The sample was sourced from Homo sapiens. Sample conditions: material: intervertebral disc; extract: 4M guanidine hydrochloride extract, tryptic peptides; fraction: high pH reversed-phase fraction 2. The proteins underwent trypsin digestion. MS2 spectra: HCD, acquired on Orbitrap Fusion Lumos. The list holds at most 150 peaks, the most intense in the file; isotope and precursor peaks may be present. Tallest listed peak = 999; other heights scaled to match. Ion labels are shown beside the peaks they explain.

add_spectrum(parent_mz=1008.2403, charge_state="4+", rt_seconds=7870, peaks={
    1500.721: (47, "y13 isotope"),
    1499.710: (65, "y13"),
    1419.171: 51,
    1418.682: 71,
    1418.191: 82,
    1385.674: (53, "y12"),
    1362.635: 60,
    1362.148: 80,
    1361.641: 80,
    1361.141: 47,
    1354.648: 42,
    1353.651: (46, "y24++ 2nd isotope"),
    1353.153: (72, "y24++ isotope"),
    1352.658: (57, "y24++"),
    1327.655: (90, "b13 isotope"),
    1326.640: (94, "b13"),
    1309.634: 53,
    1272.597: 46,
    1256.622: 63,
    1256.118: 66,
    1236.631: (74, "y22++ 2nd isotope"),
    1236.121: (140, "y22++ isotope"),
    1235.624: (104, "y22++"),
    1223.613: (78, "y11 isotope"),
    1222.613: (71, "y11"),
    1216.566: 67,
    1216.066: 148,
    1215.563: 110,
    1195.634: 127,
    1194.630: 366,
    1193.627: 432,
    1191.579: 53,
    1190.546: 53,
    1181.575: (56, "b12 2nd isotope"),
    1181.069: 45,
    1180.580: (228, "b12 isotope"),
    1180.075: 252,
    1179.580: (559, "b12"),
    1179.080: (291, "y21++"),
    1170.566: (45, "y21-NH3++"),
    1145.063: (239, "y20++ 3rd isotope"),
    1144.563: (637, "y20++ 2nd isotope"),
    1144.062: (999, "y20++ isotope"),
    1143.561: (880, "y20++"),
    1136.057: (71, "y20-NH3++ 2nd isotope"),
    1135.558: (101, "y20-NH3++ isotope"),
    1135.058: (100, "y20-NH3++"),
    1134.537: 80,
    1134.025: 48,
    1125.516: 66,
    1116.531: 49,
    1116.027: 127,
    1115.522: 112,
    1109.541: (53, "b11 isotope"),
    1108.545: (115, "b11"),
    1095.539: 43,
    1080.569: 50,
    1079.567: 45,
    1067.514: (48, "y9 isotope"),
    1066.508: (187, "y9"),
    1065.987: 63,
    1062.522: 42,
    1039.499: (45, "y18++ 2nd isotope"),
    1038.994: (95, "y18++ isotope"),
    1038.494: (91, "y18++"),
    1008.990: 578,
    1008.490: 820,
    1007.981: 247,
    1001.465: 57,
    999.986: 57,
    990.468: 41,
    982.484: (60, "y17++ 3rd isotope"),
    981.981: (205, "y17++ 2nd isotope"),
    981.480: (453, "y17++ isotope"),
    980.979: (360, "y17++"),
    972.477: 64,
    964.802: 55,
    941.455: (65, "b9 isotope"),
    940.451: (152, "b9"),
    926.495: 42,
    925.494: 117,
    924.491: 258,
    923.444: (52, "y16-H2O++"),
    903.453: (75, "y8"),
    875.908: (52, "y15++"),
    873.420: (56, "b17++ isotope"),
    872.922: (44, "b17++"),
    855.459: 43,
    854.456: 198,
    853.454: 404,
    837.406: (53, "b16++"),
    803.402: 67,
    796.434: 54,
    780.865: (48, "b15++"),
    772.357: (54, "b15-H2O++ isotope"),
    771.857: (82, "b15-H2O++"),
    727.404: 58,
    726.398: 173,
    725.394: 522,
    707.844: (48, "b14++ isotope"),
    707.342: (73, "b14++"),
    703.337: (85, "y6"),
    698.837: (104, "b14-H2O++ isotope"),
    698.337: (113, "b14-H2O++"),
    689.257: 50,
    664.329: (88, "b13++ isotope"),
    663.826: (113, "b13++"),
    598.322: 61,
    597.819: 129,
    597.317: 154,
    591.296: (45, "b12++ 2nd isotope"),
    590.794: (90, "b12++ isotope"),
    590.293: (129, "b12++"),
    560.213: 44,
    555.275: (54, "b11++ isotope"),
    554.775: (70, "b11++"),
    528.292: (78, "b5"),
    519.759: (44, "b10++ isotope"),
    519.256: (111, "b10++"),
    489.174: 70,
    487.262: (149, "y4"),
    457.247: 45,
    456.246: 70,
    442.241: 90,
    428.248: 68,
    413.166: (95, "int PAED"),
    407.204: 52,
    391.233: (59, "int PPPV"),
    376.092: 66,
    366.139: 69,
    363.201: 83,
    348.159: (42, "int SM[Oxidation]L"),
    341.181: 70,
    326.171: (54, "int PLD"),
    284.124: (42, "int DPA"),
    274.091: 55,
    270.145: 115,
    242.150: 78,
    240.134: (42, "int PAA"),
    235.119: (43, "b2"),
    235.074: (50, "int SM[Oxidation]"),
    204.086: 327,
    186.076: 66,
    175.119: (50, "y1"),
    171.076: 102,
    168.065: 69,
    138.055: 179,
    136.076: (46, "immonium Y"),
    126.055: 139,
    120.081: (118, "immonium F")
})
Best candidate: HPPPVPAEDPAAFSM[Oxidation]LAPLDPLGH[Carbamidomethyl]NYGVYTVTDQSPR
Estimated confidence: strong, 85%
Alternative assignments: n/a
Elemental formula: C181H269N47O56S
Monoisotopic mass: 4028.9367 Da
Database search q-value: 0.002
Species: Homo sapiens
Neutral mass: 4028.932 Da